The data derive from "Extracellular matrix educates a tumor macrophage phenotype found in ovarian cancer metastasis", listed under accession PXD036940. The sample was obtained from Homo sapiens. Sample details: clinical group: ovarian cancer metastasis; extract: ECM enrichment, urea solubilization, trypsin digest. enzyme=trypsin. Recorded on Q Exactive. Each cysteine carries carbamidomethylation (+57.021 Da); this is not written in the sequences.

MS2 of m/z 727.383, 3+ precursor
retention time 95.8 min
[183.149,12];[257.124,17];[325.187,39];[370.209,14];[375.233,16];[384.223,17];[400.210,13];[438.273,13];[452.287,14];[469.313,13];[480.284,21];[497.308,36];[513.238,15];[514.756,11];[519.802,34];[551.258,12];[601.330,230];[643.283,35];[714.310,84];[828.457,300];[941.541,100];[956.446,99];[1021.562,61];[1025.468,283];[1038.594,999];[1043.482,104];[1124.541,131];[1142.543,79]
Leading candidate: YLDHNALESVPLNLPESLR
Confidence: confident, 99%
Chemical formula: C97H154N26O31; Share of listed intensity explained: 91%; Backbone bonds with an ion: 8 of 18; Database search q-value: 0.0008; Protein: Mimecan (OGN, P20774); Residues: 219-237; Observed mass: 2179.127 Da
Marked peaks: int PLN = 325.19; y3 = 375.23; int PLNL = 438.27; b9-H2O(2+) = 513.24; y9(2+) = 519.80; y5 = 601.33; b5 = 643.28; y7 = 828.46; y8 = 941.54; b8 = 956.45; y9-NH3 = 1021.56; b9-H2O = 1025.47; y9 = 1038.59; b9 = 1043.48; b10-H2O = 1124.54; b10 = 1142.54